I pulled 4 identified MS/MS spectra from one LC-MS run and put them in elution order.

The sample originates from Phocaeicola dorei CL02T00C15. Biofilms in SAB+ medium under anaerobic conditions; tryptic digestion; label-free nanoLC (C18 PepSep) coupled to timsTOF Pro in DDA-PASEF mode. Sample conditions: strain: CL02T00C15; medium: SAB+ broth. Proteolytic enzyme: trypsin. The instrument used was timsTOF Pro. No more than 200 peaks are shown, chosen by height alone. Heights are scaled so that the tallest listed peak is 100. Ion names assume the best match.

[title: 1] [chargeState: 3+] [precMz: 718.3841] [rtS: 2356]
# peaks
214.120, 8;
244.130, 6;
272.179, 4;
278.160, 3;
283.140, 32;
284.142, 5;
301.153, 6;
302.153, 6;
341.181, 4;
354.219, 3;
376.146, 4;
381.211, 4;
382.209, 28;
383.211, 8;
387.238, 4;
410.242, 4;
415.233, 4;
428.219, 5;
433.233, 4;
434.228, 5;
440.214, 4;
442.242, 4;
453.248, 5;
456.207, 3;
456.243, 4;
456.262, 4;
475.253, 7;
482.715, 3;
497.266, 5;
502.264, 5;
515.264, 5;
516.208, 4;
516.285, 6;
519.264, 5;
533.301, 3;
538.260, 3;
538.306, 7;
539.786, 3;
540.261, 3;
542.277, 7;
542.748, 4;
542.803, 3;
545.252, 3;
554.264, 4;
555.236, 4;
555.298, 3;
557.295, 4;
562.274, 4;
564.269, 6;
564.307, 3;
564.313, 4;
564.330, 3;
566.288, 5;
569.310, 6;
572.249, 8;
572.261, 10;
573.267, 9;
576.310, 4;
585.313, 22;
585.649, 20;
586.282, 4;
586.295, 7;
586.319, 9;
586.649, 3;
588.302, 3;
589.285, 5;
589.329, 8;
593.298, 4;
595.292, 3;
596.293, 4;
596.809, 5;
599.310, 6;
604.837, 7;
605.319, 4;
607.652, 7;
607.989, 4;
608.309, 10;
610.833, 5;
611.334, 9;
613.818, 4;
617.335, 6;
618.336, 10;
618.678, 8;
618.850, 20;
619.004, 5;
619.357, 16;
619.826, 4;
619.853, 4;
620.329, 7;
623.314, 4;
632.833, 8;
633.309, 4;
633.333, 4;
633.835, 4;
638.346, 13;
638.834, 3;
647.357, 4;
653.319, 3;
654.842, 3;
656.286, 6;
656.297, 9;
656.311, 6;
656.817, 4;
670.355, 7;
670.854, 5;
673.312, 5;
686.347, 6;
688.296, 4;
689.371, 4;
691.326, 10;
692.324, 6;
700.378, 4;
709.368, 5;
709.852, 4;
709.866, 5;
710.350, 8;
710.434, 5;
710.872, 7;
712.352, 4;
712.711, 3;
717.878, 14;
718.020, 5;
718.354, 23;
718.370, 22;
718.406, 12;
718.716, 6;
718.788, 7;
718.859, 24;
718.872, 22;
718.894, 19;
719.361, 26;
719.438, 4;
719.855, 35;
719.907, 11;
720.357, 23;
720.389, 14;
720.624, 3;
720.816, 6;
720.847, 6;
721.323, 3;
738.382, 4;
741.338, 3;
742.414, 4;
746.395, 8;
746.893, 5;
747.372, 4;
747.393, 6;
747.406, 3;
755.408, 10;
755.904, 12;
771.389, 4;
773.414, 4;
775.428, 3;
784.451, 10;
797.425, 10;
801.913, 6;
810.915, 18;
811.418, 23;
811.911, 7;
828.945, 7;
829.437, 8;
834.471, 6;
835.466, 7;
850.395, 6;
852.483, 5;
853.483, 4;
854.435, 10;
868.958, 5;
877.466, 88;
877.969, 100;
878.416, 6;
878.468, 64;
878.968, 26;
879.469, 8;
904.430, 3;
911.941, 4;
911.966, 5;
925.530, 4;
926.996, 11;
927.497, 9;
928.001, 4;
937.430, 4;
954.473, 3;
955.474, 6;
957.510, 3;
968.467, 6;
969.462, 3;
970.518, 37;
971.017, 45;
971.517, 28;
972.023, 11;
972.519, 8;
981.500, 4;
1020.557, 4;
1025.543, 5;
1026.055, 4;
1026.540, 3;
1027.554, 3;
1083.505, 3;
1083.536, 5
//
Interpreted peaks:
ion	m/z
y6+	700.378
y7+ +P	797.425
y8+ +K	925.530
y10++ +PD	569.310
y11++ +T	619.826
y12++ +T	670.355
y14++ +GI	755.408
y15++ +F	828.945
y16++ +P	877.466
y17++ +V	926.996
y17+++	618.336
y18++ +S	970.518
b2+ +NV	214.120
b3+ +S	301.153
b5+ +VP	497.266
y11-H2O++	610.833
y14-H2O++	746.395
y16-NH3++	868.958
b3-H2O+	283.140
b4-H2O+	382.209
b19-NH3++	981.500
precursor-NH3+++	712.711
internal PFG	302.153
internal PDK	341.181
internal PFGI	415.233
internal PFGIT	516.285
internal PFGITT	617.335
internal PHISST	623.314
b3-H2O+ 13C	284.142
b4-H2O+ 13C	383.211
y12++ 13C	670.854
y14-H2O++ 13C	746.893
y14-H2O++ 13C2	747.393
y14++ 13C	755.904
y16++ 13C	877.969
y16++ 13C2	878.468
y16++ 13C3	878.968
y17++ 13C	927.497
y17++ 13C2	928.001
y18++ 13C	971.017
y18++ 13C2	971.517
y18++ 13C3	972.023
Likeliest peptide: NVSVPFGITTPDKPHISSTR
Posterior probability: 0.99
Could also be: none close

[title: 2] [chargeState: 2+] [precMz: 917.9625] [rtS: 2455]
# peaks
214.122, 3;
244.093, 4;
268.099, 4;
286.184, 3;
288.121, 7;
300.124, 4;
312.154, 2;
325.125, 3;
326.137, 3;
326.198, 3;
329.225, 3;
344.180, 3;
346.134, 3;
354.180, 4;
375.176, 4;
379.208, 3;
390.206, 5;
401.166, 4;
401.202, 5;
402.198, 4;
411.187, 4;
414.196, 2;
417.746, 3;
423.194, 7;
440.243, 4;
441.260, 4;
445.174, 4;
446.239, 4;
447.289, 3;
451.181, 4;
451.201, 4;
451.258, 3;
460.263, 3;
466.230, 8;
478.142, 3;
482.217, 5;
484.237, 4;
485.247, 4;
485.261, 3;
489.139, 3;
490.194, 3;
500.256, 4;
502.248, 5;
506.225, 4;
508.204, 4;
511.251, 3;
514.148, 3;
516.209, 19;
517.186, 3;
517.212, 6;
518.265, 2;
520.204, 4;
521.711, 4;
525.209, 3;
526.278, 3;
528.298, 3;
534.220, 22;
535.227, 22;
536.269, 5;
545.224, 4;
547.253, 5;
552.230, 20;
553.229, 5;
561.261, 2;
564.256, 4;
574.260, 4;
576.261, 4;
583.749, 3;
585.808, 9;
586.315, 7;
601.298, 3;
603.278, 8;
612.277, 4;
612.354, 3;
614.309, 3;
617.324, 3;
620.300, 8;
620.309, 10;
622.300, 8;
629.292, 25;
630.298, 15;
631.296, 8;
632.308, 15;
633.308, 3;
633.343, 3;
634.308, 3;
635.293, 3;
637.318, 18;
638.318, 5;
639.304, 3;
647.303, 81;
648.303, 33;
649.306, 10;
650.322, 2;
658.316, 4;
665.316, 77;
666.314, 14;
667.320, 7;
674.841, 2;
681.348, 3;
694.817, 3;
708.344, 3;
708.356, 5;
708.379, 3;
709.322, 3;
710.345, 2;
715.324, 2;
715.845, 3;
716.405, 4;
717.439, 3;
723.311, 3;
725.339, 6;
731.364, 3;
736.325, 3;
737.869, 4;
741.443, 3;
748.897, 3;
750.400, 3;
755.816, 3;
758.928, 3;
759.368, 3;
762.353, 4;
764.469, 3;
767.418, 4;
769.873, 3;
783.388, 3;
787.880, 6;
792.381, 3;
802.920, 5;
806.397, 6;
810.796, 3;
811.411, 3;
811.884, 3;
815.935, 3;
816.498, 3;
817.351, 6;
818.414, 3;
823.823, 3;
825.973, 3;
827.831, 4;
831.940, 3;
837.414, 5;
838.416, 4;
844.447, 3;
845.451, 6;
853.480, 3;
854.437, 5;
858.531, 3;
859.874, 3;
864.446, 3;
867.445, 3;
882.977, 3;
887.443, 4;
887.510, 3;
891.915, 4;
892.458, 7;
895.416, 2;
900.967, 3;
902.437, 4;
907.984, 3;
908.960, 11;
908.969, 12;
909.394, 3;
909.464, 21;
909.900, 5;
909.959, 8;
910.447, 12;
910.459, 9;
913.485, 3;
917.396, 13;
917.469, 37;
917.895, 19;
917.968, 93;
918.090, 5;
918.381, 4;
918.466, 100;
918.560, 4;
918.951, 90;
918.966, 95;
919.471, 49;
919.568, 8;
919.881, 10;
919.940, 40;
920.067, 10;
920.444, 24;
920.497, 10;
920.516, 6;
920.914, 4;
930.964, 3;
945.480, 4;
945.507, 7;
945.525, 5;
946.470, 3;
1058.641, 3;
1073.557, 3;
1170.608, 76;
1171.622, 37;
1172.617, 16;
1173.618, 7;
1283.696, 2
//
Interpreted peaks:
ion	m/z
y4+	446.239
y5+ +D	561.261
y6+ +A	632.308
y7+ +V	731.364
y8+ +I	844.447
y9+ +T	945.507
y11+ +GA	1073.557
y12+ +P	1170.608
y12++	585.808
y13+ +I	1283.696
b3+ +EGT	288.121
b4+ +Y	451.181
b5+ +T	552.230
b6+ +I	665.316
b7+ +P	762.353
y10-NH3++	500.256
y13-H2O++	633.343
y16-H2O++	815.935
b5-H2O+	534.220
b6-H2O+	647.303
a6+	637.318
precursor-H2O++	908.960
precursor-NH3++	909.464
precursor++	917.968
internal ADG	244.093
b5+ 13C	553.229
y12++ 13C	586.315
y6+ 13C	633.308
a6+ 13C	638.318
b6-H2O+ 13C	648.303
b6-H2O+ 13C2	649.306
b6+ 13C	666.314
b6+ 13C2	667.320
precursor-NH3++ 13C	909.959
precursor-NH3++ 13C2	910.459
precursor++ 13C	918.466
precursor++ 13C2	918.966
precursor++ 13C3	919.471
Likeliest peptide: EGTYTIPGATIVADGQNK
Posterior probability: 0.90
Could also be: none close

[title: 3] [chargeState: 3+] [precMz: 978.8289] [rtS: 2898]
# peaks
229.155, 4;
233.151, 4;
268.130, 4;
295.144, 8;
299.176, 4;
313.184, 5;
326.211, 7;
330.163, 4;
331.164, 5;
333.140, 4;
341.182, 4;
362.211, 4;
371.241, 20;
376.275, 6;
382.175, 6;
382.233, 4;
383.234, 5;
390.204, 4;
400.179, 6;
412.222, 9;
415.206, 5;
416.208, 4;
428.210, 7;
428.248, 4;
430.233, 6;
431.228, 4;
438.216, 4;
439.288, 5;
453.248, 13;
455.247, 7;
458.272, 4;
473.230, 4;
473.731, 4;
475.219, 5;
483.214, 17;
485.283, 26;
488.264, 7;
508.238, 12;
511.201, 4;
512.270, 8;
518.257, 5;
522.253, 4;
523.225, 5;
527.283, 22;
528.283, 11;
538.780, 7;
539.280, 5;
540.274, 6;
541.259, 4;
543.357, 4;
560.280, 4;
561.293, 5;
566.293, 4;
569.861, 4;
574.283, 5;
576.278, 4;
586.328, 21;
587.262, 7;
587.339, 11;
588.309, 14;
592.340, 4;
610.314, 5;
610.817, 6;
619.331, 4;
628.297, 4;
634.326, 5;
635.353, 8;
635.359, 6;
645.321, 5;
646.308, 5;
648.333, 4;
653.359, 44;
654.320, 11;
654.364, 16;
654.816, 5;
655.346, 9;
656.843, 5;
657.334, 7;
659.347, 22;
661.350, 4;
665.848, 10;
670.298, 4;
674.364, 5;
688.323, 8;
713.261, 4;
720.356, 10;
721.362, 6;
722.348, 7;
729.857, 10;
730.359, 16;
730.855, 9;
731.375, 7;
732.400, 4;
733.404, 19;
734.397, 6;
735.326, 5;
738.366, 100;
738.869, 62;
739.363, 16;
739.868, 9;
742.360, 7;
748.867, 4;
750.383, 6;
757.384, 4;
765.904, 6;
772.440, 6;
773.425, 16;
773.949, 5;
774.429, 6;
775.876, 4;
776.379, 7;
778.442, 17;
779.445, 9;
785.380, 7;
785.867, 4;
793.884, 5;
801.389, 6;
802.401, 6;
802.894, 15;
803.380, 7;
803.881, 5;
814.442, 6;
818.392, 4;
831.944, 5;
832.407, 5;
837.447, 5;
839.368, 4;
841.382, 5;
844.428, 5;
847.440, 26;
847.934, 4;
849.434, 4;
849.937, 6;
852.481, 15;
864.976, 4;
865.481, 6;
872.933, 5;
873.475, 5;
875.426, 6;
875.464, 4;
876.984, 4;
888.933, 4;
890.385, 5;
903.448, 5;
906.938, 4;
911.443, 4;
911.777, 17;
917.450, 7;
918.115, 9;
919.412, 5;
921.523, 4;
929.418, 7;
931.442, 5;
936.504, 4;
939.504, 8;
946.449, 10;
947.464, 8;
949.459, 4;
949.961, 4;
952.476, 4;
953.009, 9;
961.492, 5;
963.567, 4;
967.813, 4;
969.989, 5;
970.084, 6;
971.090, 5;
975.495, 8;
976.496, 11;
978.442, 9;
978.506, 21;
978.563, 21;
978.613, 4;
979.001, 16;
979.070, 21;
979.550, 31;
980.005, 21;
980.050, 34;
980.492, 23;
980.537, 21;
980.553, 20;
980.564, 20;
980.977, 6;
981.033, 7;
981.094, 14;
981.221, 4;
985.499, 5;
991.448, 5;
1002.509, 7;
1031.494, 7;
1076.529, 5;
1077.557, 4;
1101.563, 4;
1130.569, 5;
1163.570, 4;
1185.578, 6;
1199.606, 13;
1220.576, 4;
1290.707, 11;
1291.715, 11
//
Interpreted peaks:
ion	m/z
y3+ +PVR	371.241
y4+ +N	485.283
y5+ +T	586.328
y6+ +F	733.404
y7+ +N	847.440
y8+ +Q	975.495
y8++	488.264
y9+ +T	1076.529
y9++	538.780
y10+ +S	1163.570
y11++ +G	610.817
y12++ +S	654.320
y14++ +PA	738.366
y15++ +E	802.894
y20++	1031.494
y26+++	917.450
b4+	383.234
b6+ +FE	659.347
b8+ +LT	873.475
b9+ +E	1002.509
b11+ +GA	1130.569
y12-H2O++	645.321
y14-NH3++	729.857
y15-H2O++	793.884
b12-H2O+	1199.606
internal SGST	333.140
internal FEL	390.204
internal TNPV	412.222
internal PTFE	475.219
y9++ 13C	539.280
y12++ 13C	654.816
y14-NH3++ 13C	730.359
y14-NH3++ 13C2	730.855
y14++ 13C	738.869
Likeliest peptide: LAPTFELTEGASIEPASGSTQNFTNPVR
Posterior probability: 0.99
Could also be: none close

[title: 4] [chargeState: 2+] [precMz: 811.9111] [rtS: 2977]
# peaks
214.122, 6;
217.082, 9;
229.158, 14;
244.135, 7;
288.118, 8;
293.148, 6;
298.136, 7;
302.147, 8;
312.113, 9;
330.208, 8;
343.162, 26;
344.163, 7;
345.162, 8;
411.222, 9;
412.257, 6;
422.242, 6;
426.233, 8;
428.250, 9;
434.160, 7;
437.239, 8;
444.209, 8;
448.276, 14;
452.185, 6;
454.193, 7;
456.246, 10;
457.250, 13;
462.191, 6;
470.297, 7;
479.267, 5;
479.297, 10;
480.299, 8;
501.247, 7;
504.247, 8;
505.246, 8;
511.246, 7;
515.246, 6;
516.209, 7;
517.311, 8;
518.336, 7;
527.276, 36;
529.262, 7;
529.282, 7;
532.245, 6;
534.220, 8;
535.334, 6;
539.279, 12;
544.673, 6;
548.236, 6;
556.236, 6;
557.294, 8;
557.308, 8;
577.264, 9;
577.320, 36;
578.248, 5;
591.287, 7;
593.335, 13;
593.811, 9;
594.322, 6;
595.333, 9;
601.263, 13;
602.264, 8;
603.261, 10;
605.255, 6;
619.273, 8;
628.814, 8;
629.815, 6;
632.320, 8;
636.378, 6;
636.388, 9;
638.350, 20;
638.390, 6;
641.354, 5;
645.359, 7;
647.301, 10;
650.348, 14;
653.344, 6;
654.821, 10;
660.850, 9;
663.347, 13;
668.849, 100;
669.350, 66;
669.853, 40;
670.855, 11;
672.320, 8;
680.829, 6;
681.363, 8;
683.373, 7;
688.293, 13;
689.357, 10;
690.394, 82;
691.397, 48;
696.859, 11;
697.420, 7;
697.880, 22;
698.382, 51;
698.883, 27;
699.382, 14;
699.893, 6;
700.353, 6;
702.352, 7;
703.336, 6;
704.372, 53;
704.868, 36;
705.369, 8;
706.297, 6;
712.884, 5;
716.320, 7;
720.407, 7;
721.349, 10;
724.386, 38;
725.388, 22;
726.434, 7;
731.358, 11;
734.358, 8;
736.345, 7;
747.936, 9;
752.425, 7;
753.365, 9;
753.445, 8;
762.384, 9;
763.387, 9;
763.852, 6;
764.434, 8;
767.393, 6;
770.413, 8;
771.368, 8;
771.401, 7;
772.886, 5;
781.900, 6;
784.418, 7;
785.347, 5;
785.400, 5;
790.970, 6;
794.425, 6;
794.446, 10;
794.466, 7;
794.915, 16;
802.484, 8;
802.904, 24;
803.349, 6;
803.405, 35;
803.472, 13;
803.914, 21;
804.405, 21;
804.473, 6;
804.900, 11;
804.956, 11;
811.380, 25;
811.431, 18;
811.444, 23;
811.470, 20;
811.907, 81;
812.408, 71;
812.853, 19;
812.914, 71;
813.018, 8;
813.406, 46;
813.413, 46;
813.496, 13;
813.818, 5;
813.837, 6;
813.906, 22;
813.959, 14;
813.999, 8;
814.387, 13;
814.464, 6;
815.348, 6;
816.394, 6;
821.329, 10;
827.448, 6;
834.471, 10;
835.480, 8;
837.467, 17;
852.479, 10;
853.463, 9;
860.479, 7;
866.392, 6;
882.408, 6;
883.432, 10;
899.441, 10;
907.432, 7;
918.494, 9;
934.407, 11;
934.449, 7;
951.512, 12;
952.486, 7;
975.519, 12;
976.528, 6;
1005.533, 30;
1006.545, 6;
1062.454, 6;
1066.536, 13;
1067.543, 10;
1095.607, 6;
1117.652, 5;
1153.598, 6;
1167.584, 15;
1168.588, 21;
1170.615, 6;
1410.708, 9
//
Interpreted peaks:
ion	m/z
y4+	448.276
y5+ +E	577.320
y6+ +F	724.386
y7+ +L	837.467
y8+ +N	951.512
y9+ +D	1066.536
y10+ +T	1167.584
y13++ +NEL	762.384
b2+ +VN	214.122
b3+ +E	343.162
b4+ +L	456.246
b5+ +T	557.294
b6+ +D	672.320
b8+ +NL	899.441
y3-NH3+	330.208
y11-NH3++	632.320
y12-NH3++	696.859
y13-H2O++	753.365
b5-H2O+	539.279
b8-NH3+	882.408
a4+	428.250
precursor-H2O++	802.904
precursor-NH3++	803.405
internal LTDN	444.209
internal NLFE	504.247
b3+ 13C	344.163
y6+ 13C	725.388
y9+ 13C	1067.543
y10+ 13C	1168.588
Likeliest peptide: VNELTDNLFETISK
Posterior probability: 0.90
Could also be: none close